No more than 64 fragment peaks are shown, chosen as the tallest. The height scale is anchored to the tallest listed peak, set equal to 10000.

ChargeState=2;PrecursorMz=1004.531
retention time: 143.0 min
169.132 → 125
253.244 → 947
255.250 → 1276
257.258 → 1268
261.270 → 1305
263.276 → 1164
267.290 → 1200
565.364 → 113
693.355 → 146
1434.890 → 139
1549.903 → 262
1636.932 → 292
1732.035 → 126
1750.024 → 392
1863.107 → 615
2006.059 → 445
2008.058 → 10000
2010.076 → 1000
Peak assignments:
| m/z | ion |
|---|---|
| 693.36 | b3 |
| 2008.06 | parent |
Shortlist:
#1 [TMTpro]-EC[Carbamidomethyl]VAPVLSVLTEC[Carbamidomethyl]AR, weak, 60%
Measured neutral mass: 2007.047 Da

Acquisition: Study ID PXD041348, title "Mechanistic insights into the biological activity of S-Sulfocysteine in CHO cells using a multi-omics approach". This sample is of Cricetulus griseus origin. The enzyme used for digestion was trypsin. The instrument used was timsTOF Pro.